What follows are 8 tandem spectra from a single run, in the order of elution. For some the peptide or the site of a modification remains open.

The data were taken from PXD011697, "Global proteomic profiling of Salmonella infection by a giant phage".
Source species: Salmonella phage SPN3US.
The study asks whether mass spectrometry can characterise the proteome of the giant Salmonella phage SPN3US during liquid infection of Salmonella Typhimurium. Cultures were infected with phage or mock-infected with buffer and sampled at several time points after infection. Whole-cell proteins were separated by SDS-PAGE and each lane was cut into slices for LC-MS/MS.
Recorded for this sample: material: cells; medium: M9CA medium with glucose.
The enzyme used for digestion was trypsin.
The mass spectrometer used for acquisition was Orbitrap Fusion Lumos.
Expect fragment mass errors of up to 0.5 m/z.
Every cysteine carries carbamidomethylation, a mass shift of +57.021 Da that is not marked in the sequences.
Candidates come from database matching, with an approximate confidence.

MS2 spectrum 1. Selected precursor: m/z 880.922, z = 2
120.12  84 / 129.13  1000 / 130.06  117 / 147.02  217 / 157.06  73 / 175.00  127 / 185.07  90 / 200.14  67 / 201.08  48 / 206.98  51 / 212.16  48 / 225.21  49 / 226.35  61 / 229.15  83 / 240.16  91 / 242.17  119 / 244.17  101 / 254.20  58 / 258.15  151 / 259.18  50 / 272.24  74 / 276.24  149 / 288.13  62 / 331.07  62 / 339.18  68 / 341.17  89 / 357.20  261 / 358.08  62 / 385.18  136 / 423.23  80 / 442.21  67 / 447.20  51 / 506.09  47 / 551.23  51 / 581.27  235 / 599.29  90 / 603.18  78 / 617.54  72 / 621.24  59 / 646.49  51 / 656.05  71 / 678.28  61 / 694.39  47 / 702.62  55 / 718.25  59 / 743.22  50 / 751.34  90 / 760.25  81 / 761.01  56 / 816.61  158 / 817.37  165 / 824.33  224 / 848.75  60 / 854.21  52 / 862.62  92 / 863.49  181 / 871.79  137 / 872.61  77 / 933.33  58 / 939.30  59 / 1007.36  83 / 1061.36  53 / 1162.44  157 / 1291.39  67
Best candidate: LKDLETQSQDGTFEK + a sodium ion in place of a proton (+21.982 Da) (site open) (confidence 0.90)
Measured neutral mass: 1759.829 Da
Fragment annotation:
147.02 y1
276.24 y2
423.23 y3
718.25 y6
933.33 y8
1061.36 y9
1162.44 y10
1291.39 y11
646.49 y11²⁺
760.25 y13²⁺
824.33 y14²⁺
242.17 b2
357.20 b3
599.29 b5
129.13 y1-H2O
258.15 y2-H2O
751.34 y13-H2O²⁺
225.21 b2-NH3
339.18 b3-H2O
442.21 a4
581.27 y5 or b5-H2O
871.79 precursor-H2O²⁺
120.12 imm. F
358.08 b3 isotope

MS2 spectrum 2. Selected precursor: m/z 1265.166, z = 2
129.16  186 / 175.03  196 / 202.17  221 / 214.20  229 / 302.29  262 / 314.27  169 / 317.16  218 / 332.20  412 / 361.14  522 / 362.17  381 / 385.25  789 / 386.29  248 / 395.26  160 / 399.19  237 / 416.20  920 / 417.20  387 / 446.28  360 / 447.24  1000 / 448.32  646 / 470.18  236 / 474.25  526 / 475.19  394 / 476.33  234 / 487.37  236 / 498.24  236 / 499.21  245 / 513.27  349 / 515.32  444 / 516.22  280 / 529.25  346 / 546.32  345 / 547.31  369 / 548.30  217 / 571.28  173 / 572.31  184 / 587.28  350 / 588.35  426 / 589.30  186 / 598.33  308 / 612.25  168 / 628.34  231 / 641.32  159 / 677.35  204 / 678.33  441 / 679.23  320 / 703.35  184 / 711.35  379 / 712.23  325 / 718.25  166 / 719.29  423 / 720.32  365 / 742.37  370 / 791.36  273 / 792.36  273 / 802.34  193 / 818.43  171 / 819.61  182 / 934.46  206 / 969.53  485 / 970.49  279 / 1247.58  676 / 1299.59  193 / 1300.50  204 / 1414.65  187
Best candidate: VNSDVLTVSTVN(deam)SQDQVTQKPLR (confidence 0.45) or VNSDVLTVSTVNSQ(deam)DQVTQKPLR (confidence 0.30) or VNSDVLTVSTVNSQDQ(deam)VTQKPLR (confidence 0.15)
Measured neutral mass: 2528.317 Da
Fragment annotation, assuming the first:
175.03 y1
385.25 y3
513.27 y4
641.32 y5
742.37 y6
969.53 y8
1414.65 y12
214.20 b2
416.20 b4
515.32 b5
628.34 b6
399.19 b4-NH3
498.24 b5-NH3
711.35 b7-H2O
1300.50 b13-NH3
487.37 a5
1299.59 y11 or b13-H2O
386.29 y3 isotope
970.49 y8 isotope

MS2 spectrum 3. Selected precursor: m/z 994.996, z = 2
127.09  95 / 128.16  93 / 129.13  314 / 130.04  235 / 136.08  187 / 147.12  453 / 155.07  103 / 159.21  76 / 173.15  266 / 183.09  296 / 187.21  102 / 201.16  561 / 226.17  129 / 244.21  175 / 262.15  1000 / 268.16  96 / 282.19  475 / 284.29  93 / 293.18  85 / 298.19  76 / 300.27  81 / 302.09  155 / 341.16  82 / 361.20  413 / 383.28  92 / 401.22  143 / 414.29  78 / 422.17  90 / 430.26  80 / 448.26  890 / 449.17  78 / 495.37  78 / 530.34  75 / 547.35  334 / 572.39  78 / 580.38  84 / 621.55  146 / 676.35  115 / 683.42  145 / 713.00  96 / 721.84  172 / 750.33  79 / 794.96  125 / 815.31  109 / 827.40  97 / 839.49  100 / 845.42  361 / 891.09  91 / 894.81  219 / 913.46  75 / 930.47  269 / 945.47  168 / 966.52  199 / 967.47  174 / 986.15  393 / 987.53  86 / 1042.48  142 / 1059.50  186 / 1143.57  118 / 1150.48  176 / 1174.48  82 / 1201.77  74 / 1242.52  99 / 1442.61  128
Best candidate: VTVTGGTGK(me)DGYYEVSVDK (confidence 0.75) or VTVTGGTGKD(me)GYYEVSVDK (confidence 0.10)
Measured neutral mass: 1987.977 Da
Fragment annotation, assuming the first:
147.12 y1
262.15 y2
361.20 y3
448.26 y4
547.35 y5
676.35 y6
839.49 y7
1059.50 y9
1174.48 y10
794.96 y15²⁺
845.42 y16²⁺
945.47 y18²⁺
201.16 b2
300.27 b3
401.22 b4
930.47 b10
987.53 b11
1150.48 b12
1442.61 b14
721.84 b14²⁺
129.13 y1-H2O
244.21 y2-H2O
1042.48 y9-NH3
183.09 b2-H2O
282.19 b3-H2O
383.28 b4-H2O
913.46 b10-NH3
173.15 a2
430.26 a5 or y4-H2O
986.15 precursor-H2O²⁺
136.08 imm. Y
449.17 y4 isotope

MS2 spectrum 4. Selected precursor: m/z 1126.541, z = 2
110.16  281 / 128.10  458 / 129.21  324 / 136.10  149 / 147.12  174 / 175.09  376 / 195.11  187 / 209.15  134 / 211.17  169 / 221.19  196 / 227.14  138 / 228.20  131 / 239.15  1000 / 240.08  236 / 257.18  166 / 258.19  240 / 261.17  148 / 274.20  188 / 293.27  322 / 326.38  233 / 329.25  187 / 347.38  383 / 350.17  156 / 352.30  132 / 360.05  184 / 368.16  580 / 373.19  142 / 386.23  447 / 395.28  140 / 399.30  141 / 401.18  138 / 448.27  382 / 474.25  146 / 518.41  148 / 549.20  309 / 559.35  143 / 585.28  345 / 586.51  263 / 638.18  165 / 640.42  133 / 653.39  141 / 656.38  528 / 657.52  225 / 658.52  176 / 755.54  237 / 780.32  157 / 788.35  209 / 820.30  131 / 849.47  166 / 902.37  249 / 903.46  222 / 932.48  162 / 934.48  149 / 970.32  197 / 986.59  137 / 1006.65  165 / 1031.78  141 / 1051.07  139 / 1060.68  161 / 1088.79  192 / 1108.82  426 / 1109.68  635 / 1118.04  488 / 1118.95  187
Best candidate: (ac)-ITEYEKDENGEFVAHTSLK (confidence 0.85)
Calculated mass: 2251.0645 Da
Measured neutral mass: 2251.067 Da
Fragment annotation:
147.12 y1
347.38 y3
448.27 y4
585.28 y5
656.38 y6
755.54 y7
902.37 y8
1031.78 y9
1088.79 y10
257.18 b2
386.23 b3
549.20 b4
329.25 y3-H2O
239.15 b2-H2O
368.16 b3-H2O
788.35 b6-H2O
128.10 a1
110.16 imm. H
136.10 imm. Y
657.52 y6 isotope

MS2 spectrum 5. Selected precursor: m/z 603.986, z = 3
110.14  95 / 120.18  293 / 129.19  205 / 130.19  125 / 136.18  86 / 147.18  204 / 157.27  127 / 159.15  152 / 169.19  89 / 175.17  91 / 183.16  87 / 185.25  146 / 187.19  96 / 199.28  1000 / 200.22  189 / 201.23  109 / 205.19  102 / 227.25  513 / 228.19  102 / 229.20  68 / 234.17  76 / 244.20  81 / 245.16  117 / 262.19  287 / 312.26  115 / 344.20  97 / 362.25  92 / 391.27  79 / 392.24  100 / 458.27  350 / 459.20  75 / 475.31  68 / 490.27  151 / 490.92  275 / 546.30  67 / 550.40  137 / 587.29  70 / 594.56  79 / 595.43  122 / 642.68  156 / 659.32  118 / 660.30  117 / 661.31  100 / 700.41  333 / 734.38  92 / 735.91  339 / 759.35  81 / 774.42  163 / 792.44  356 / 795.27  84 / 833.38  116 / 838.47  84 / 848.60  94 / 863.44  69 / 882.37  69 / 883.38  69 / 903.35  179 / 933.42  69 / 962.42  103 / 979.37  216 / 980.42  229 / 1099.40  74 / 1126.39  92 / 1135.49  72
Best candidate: LLLAN(deam)GQHEVEFPVDK (confidence 0.98)
Calculated mass: 1808.9309 Da
Measured neutral mass: 1808.936 Da
Fragment annotation:
147.18 y1
262.19 y2
458.27 y4
734.38 y6
833.38 y7
962.42 y8
1099.40 y9
550.40 y9²⁺
700.41 y12²⁺
735.91 y13²⁺
792.44 y14²⁺
227.25 b2
848.60 b8
129.19 y1-H2O
244.20 y2-H2O
245.16 y2-NH3
344.20 y3-NH3
587.29 y5-H2O
594.56 b11-H2O²⁺
199.28 a2
312.26 a3
110.14 imm. H
120.18 imm. F
459.20 y4 isotope

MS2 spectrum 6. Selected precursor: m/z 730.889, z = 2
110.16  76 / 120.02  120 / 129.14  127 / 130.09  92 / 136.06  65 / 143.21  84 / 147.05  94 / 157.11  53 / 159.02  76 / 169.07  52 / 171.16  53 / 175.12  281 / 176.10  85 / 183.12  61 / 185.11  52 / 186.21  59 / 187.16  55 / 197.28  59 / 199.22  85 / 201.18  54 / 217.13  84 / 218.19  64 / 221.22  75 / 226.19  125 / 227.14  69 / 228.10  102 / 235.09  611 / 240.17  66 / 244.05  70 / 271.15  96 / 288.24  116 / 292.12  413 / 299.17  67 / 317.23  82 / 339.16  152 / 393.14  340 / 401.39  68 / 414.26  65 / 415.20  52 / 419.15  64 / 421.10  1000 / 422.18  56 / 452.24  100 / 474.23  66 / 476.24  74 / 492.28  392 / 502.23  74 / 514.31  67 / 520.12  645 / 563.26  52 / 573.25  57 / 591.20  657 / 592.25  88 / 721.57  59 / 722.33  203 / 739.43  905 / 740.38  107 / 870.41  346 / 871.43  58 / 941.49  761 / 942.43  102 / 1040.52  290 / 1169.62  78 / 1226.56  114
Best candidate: HN(-nh3)GEVAMPQLLLR (confidence 0.75)
Measured neutral mass: 1459.763 Da
Fragment annotation:
175.12 y1
288.24 y2
401.39 y3
514.31 y4
739.43 y6
870.41 y7
941.49 y8
1040.52 y9
1169.62 y10
1226.56 y11
235.09 b2
292.12 b3
421.10 b4
520.12 b5
591.20 b6
157.11 y1-H2O
271.15 y2-NH3
217.13 b2-H2O
502.23 b5-H2O
573.25 b6-H2O
393.14 a4
563.26 a6
422.18 b4 isotope
592.25 b6 isotope
740.38 y6 isotope
871.43 y7 isotope
942.43 y8 isotope

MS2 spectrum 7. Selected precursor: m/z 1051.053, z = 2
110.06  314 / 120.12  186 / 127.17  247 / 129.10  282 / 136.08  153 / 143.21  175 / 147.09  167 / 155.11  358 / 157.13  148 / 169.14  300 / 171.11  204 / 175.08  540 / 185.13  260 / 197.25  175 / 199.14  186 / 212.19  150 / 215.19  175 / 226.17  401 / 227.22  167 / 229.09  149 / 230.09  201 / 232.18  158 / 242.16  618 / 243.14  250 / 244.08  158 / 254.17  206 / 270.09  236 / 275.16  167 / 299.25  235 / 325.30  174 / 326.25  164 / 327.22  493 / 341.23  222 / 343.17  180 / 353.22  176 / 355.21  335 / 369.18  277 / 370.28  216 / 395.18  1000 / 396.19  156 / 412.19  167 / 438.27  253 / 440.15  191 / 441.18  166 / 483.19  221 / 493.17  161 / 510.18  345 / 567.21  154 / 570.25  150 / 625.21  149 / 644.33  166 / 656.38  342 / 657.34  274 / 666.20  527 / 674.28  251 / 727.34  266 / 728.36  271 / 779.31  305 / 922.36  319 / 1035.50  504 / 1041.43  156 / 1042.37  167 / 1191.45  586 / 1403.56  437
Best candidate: LAGLQTNPDGVLE(me)LGVDYGR (confidence 0.90)
Calculated mass: 2100.0851 Da
Measured neutral mass: 2100.091 Da
Fragment annotation:
175.08 y1
232.18 y2
395.18 y3
510.18 y4
666.20 y6
779.31 y7
922.36 y8
1035.50 y9
1191.45 y11
1403.56 y13
185.13 b2
242.16 b3
355.21 b4
483.19 b5
493.17 y4-NH3
567.21 b6-NH3
327.22 a4
157.13 a2 or y1-H2O
136.08 imm. Y
396.19 y3 isotope

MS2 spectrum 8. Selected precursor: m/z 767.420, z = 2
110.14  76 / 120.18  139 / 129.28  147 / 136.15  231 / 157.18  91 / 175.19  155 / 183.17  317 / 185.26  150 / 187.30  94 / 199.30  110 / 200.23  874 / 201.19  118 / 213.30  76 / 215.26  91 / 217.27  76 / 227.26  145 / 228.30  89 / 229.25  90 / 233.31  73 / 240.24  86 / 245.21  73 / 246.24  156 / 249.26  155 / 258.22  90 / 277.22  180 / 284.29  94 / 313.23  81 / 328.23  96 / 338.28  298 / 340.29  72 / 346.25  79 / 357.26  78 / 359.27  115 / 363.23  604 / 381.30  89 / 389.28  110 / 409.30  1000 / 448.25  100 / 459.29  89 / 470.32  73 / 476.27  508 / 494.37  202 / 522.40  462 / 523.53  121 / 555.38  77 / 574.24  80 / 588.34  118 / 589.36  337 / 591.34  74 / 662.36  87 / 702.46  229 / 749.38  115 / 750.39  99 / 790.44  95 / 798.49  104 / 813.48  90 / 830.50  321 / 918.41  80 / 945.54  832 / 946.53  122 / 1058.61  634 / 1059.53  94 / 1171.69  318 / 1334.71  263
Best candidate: AQYLIDQLLSE(me)AR (confidence 0.90)
Calculated mass: 1532.8199 Da
Measured neutral mass: 1532.825 Da
Fragment annotation:
175.19 y1
246.24 y2
389.28 y3
702.46 y6
830.50 y7
945.54 y8
1058.61 y9
1171.69 y10
1334.71 y11
200.23 b2
363.23 b3
157.18 y1-H2O
229.25 y2-NH3
813.48 y7-NH3
183.17 b2-NH3
346.25 b3-NH3
448.25 a4
459.29 b4-NH3 or y4-NH3
476.27 y4 or b4
589.36 y5 or b5
136.15 imm. Y
946.53 y8 isotope
1059.53 y9 isotope